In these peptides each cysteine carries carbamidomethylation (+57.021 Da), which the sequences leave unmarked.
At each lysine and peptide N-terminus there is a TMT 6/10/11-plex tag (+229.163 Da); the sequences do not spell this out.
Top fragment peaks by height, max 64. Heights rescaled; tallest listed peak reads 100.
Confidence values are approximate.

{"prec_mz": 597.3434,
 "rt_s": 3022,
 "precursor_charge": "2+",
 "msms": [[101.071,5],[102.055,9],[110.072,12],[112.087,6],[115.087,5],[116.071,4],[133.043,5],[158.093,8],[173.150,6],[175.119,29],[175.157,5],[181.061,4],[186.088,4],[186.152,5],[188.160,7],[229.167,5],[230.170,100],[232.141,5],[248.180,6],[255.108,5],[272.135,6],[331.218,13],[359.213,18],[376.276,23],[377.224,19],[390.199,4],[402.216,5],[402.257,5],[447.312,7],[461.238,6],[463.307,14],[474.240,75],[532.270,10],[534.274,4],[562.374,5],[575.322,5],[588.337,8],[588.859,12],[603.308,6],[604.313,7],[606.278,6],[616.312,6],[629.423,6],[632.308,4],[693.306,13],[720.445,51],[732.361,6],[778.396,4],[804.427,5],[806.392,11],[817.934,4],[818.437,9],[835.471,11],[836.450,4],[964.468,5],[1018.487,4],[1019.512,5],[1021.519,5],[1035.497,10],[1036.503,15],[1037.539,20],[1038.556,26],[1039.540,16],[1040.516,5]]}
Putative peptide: EN[+0.9840]GTVSK (confidence 0.98)
Mods: deamidation on N2; Elemental formula: C45[13C]8H90N10[15N]2O18; Calculated monoisotopic mass: 1192.6705 Da; Share of listed intensity explained: 47%; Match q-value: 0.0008; Residues whose order the peaks leave open: G3-T4
Fragment ions:
mz,ion
376.276,y1
463.307,y2
562.374,y3
720.445,y5
835.471,y6
359.213,b1
474.240,b2
632.308,b4
818.437,y6-NH3
331.218,a1
604.313,a4
588.337,prec-H2O(2+)
102.055,immonium E
230.170,whole tag

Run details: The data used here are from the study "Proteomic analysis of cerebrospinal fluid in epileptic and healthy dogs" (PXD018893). Organism of origin: Canis lupus familiaris. Conditions of this sample: material: cerebrospinal fluid. Digestion protease: trypsin. MS instrument: Q Exactive Plus.